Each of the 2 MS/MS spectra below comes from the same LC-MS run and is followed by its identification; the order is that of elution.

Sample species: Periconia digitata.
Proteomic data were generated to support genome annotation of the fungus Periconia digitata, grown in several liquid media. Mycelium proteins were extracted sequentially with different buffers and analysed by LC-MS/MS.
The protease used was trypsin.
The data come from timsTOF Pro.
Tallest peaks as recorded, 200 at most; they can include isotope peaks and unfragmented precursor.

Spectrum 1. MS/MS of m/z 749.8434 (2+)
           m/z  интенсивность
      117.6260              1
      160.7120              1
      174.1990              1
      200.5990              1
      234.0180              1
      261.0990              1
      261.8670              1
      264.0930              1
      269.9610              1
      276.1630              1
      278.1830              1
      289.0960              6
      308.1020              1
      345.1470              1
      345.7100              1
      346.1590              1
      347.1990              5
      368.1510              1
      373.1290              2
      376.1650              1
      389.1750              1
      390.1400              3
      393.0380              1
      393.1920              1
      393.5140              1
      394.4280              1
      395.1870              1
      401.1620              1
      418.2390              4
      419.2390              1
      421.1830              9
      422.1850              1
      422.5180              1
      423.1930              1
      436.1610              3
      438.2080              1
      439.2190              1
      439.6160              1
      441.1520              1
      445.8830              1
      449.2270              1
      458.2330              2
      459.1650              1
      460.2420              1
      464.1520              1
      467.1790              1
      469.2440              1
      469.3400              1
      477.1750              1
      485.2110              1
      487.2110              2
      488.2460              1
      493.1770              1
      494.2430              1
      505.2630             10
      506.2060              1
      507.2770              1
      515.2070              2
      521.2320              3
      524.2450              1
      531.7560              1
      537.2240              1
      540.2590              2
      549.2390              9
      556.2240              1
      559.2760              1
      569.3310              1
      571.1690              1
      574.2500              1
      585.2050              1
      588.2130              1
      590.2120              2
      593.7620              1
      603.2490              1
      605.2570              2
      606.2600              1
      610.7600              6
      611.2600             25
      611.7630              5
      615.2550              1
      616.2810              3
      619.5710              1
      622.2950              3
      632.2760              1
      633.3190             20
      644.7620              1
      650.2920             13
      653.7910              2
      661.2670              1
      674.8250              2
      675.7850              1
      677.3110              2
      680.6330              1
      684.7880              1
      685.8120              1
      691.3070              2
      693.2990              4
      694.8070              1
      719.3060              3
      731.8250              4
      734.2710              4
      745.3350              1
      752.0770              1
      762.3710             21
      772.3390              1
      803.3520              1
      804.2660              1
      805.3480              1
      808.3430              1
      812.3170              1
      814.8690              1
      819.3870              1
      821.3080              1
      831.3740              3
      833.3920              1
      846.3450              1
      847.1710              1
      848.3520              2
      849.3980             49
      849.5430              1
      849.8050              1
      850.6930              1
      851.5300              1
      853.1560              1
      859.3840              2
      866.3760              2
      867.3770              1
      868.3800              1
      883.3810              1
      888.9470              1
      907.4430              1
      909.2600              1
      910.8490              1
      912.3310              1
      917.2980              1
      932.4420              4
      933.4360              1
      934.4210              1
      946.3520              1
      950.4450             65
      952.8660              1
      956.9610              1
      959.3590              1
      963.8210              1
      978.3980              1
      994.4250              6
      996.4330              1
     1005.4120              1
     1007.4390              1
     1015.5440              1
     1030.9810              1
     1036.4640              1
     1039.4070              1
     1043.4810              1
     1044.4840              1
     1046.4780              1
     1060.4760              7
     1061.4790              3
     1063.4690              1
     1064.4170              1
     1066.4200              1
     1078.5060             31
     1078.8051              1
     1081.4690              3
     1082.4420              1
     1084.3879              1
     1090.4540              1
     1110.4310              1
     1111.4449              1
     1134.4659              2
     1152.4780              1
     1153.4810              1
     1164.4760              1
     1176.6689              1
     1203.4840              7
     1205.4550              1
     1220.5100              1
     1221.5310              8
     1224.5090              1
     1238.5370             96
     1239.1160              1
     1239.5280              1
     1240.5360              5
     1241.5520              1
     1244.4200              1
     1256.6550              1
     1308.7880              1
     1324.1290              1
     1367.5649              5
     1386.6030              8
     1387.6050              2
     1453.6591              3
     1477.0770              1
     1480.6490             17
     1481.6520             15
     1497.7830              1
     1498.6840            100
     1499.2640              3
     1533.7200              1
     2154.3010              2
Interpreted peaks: y2 276.1630 | y3 347.1990 | y4 418.2390 | y5 505.2630 | y6 633.3190 | y7 762.3710 | y8 849.3980 | y9 950.4450 | y10 1078.5060 | y11 1238.5370 | y12 2+ 693.2990 | b3 421.1830 | b4 549.2390 | b5 650.2920 | b7 866.3760 | b8 994.4250 | b9 1081.4690 | b10 1152.4780 | y5-NH3 488.2460 | y7-NH3 745.3350 | y8-H2O 831.3740 | y9-H2O 932.4420 | y10-H2O 1060.4760 | y11-H2O 1220.5100 | y11-NH3 1221.5310 | y11-H2O 2+ 610.7600 | y11-NH3 2+ 611.2600 | y12-H2O 1367.5649 | y12-NH3 2+ 684.7880 | b5-H2O 632.2760 | b6-H2O 719.3060 | b7-H2O 848.3520 | b9-H2O 1063.4690 | b9-NH3 1064.4170 | b10-H2O 1134.4659 | a3 393.1920 | a5 622.2950 | precursor 1498.6840 | internal-C(cam)Q-CO 261.0990 | internal-C(cam)Q 289.0960 | internal-FC(cam) 308.1020 | internal-C(cam)QT 390.1400 | internal-FC(cam)Q 436.1610 | internal-C(cam)QTS 477.1750 | y4 isotope 419.2390 | b3 isotope 422.1850 | y11-NH3 2+ isotope 611.7630 | b7 isotope 867.3770 | b7 2nd isotope 868.3800 | y10-H2O isotope 1061.4790 | b10 isotope 1153.4810
Top hit: LFC(cam)QTSEQSAATR
Probability: 99%
PTMs: carbamidomethylation on C3
Cleavages seen: 11 of 12
Neutral mass: 1497.672 Da

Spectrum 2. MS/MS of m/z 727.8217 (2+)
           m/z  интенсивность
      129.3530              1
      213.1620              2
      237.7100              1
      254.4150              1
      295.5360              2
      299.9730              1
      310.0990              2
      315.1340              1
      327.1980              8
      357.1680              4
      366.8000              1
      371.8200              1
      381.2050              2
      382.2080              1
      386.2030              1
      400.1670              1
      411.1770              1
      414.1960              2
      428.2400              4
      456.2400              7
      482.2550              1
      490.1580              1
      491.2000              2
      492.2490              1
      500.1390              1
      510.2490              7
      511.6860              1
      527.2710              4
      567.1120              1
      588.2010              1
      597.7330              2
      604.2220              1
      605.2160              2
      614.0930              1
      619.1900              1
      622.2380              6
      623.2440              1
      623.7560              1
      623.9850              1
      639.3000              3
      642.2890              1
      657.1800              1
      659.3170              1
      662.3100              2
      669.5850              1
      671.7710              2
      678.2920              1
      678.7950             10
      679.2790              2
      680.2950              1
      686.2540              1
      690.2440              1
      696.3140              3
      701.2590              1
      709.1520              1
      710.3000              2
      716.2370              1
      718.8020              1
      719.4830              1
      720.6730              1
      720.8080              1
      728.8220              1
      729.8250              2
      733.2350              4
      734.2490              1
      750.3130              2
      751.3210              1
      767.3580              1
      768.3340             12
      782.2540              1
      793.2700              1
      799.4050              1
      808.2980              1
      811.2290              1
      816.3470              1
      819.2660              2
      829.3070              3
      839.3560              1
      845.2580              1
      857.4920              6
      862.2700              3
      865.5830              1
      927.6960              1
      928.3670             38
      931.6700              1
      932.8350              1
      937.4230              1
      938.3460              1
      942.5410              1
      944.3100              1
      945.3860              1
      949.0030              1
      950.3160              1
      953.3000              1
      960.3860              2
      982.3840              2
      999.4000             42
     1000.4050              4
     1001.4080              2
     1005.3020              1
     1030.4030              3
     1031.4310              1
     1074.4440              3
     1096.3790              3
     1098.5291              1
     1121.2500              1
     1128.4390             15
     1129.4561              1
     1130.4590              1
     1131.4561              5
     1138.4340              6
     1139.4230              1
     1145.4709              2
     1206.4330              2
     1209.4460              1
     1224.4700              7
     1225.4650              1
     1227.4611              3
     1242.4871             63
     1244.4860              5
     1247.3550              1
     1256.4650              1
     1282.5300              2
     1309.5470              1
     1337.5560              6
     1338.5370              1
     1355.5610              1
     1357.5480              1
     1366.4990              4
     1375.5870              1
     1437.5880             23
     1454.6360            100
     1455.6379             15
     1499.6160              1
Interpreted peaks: y3 381.2050 | y4 510.2490 | y5 639.3000 | y6 768.3340 | y7 928.3670 | y8 999.4000 | y9 1128.4390 | y10 1242.4871 | y11 1355.5610 | y11 2+ 678.2920 | b2 213.1620 | b3 327.1980 | b4 456.2400 | b5 527.2710 | b7 816.3470 | b8 945.3860 | b9 1074.4440 | b10 1145.4709 | y4-H2O 492.2490 | y6-H2O 750.3130 | y8-NH3 982.3840 | y8-H2O 2+ 491.2000 | y10-H2O 1224.4700 | y11-H2O 1337.5560 | y11-NH3 1338.5370 | precursor 1454.6360 | internal-EAC(cam)E 490.1580 | y6-H2O isotope 751.3210 | y8 isotope 1000.4050 | y8 2nd isotope 1001.4080 | y10-H2O isotope 1225.4650 | precursor isotope 1455.6379
Top hit: VLNEAC(cam)EEEAYK
Probability: 99%
PTMs: carbamidomethylation on C6
Cleavages seen: 10 of 11
Neutral mass: 1453.629 Da